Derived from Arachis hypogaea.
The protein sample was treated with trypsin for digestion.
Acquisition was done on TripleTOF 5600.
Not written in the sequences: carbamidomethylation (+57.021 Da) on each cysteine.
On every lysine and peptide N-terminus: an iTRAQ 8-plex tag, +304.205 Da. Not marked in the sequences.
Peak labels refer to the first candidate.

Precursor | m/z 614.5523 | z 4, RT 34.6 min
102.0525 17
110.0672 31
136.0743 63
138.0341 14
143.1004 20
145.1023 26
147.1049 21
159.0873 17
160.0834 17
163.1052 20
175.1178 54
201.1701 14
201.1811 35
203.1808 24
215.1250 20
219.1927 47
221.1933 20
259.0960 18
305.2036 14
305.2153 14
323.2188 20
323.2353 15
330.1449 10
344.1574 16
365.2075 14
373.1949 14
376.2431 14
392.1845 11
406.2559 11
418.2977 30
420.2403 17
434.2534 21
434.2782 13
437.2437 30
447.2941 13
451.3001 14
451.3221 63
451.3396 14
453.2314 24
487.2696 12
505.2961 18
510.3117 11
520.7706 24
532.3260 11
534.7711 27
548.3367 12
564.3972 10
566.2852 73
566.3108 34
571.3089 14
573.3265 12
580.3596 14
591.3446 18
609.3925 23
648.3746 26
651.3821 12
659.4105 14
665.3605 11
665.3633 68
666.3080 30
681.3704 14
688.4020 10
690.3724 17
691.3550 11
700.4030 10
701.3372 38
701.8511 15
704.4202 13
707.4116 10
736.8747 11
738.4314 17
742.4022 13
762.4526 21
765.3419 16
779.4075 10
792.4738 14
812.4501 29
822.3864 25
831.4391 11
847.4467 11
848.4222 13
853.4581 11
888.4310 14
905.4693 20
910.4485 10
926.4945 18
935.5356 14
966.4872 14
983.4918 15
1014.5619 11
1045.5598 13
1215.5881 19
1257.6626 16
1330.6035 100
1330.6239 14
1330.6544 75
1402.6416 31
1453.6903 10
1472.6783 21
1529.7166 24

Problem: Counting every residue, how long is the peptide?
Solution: The peptide has 18 residues.

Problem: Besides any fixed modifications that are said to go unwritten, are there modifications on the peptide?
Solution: No, nothing to report.

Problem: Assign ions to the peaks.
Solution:
y1 +R 175.12
y3 +YV 437.24
y4 +E 566.29
y5 +V 665.36
y8 +GNF 983.49
b1 +E 434.25
b5 905.47
b5++ 453.23
b6++ +Y 534.77
b7 +F 1215.59
b8 +D 1330.62
b9++ +A 701.34
b10 +A 1472.68
b11 +G 1529.72
b12++ +N 822.39
y8-NH3 966.49
b2-NH3 573.33
b5-NH3 888.43
a1 406.26
imm(Y) 136.07

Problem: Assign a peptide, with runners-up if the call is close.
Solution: EREEGYFDAAGNFVEYVR
Confidence in the match: 99%

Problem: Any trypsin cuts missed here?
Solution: 1, located after R2.